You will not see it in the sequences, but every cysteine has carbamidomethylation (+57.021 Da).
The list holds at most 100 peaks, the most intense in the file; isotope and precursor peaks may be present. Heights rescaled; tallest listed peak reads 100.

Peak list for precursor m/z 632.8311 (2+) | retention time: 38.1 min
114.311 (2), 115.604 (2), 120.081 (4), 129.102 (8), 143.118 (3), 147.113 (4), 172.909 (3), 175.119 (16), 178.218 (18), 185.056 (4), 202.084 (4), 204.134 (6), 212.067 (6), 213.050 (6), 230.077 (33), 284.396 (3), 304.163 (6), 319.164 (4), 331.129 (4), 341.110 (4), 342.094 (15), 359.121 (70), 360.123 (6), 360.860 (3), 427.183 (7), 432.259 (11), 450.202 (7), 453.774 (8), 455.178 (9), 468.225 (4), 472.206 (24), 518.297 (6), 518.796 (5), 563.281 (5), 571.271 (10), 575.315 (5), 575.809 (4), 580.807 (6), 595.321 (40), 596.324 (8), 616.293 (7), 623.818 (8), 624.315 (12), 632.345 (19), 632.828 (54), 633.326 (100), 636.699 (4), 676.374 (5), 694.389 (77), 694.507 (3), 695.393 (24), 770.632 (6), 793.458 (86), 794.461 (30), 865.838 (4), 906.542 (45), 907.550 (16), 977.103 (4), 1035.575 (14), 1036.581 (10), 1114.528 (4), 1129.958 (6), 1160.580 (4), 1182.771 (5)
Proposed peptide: DNELVVYKER [99%]
Modifications: none
Molecular formula: C55H89N15O19
Calculated mass: 1263.6459 Da
Error: +1.4 ppm
Cleavages seen: 9 of 9
Protein match: Pentraxin family member (APCS, F7H1V9)
Residues: 77-86
Residues whose order the peaks leave open: none
Identified fragments: 175.119 y1, 304.163 y2, 432.259 y3, 595.321 y4, 694.389 y5, 793.458 y6, 906.542 y7, 453.774 y7^2, 1035.575 y8, 518.297 y8^2, 575.315 y9^2, 230.077 b2, 359.121 b3, 472.206 b4, 571.271 b5, 676.374 y5-H2O, 212.067 b2-H2O, 213.050 b2-NH3, 341.110 b3-H2O, 342.094 b3-NH3, 455.178 b4-NH3, 202.084 a2, 331.129 a3, 624.315 parent-NH3^2, 632.828 parent^2, 360.123 b3 13C, 518.796 y8^2 13C, 596.324 y4 13C, 695.393 y5 13C, 794.461 y6 13C, 907.550 y7 13C, 1036.581 y8 13C

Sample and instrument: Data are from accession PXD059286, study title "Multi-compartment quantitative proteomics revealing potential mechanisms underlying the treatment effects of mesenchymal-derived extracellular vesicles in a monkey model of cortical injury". Material from Macaca mulatta was analysed. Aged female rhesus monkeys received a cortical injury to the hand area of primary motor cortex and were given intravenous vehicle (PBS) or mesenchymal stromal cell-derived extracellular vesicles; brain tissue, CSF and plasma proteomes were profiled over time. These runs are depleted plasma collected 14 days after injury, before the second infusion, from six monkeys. Experimental condition: material: depleted plasma; health: cortical injury of primary motor cortex; time: 14 days after injury (before second infusion). Proteolysis was carried out with trypsin. The mass spectrometer used was Orbitrap Fusion Lumos, with HCD as the fragmentation method.